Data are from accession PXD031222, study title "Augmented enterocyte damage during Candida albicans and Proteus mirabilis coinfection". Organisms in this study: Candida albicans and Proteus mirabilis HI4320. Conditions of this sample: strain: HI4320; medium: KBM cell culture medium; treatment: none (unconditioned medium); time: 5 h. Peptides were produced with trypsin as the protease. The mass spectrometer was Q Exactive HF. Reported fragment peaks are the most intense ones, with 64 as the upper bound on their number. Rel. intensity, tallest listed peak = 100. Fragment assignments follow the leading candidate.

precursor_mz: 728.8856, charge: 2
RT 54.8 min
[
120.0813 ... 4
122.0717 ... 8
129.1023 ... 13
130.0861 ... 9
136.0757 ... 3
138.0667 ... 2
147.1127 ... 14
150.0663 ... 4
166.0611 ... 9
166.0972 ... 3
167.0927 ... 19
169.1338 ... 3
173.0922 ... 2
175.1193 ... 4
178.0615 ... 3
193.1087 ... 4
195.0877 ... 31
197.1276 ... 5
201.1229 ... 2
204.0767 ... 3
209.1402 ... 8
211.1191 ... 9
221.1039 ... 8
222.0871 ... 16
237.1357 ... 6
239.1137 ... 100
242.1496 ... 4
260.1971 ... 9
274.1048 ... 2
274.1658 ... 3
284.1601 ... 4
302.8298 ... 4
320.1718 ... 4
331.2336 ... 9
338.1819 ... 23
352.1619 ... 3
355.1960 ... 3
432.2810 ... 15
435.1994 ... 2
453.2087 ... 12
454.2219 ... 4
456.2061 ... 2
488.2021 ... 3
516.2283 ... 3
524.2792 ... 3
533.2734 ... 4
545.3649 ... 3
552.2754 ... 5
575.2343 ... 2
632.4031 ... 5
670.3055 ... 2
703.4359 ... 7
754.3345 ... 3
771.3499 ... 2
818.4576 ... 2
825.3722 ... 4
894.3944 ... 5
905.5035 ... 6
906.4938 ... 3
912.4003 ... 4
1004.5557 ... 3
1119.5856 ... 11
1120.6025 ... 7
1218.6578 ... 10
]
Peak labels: y1 (147.1127), y2 (260.1971), y3 (331.2336), y4 (432.2810), y5 (545.3649), y6 (632.4031), y7 (703.4359), y8 (818.4576), y9 (905.5035), y10 (1004.5557), y11 (1119.5856), y12 (1218.6578), b2 (239.1137), b3 (338.1819), b4 (453.2087), b5 (552.2754), b7 (754.3345), b8 (825.3722), b9 (912.4003), y1-H2O (129.1023), y1-NH3 (130.0861), b2-H2O (221.1039), b3-H2O (320.1718), b4-H2O (435.1994), b9-H2O (894.3944), a2 (211.1191), a5 (524.2792), int TA (173.0922), int SL (201.1229), int HV-CO (209.1402), int HV (237.1357), int SDA (274.1048), int HVD (352.1619)
Peptide matches:
1) THVDVSDASLTALK (prob. 99%)
Modified residues: none; Share of listed intensity explained: 65%; Cleavages seen: 12 of 13; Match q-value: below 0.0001; Protein match: Cytosine deaminase (codA, B4EX92); Observed mass: 1455.757 Da